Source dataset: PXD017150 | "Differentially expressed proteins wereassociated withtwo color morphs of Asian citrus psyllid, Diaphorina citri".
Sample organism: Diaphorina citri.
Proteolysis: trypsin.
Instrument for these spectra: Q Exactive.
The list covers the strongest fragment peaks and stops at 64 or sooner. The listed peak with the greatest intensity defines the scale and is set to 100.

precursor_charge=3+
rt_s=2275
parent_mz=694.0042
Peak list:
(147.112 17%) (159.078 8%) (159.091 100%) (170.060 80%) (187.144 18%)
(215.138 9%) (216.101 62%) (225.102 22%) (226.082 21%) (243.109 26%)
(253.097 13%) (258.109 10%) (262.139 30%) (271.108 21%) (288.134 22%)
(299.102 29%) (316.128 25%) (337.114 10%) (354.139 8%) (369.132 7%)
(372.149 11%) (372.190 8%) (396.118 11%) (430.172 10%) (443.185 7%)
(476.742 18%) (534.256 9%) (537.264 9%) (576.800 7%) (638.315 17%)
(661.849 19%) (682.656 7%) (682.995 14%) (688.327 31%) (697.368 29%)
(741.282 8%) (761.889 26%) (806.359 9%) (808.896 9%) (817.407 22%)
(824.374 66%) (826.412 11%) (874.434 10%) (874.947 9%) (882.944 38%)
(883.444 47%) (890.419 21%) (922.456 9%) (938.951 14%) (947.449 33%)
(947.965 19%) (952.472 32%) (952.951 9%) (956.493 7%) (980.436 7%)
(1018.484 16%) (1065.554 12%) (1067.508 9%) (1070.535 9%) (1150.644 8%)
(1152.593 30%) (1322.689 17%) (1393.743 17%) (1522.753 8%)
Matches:
  WENQEAGLSIKGETFQDK (very strong)
Formula: C91H138N24O32
Mass error: -0.1 ppm
Share of listed intensity explained: 62%
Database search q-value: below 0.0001
Protein: LOW QUALITY PROTEIN: apolipophorins-like (LOC103505251, A0A3Q0IJI9)
Location: 1483-1500
Protein's organism: Diaphorina citri
Measured neutral mass: 2078.991 Da
Residues the ladder does not order: G7-L8, G12-E13, F15-Q16
Explained peaks: 147.112: y1 | 262.139: y2 | 537.264: y4 | 638.315: y5 | 824.374: y7 | 952.472: y8 | 476.742: y8(2+) | 1065.554: y9 | 1152.593: y10 | 576.800: y10(2+) | 1322.689: y12 | 661.849: y12(2+) | 1393.743: y13 | 697.368: y13(2+) | 1522.753: y14 | 761.889: y14(2+) | 882.944: y16(2+) | 947.449: y17(2+) | 316.128: b2 | 430.172: b3 | 372.190: y3-H2O | 806.359: y7-H2O | 817.407: y15-NH3(2+) | 874.434: y16-NH3(2+) | 938.951: y17-NH3(2+) | 741.282: b6-NH3 | 288.134: a2 | 688.327: parent-NH3(3+) | 243.109: internal NQ | 258.109: internal QE | 354.139: internal ENQ-H2O | 372.149: internal ENQ | 443.185: internal NQEA | 159.091: W immonium | 883.444: y16(2+) 13C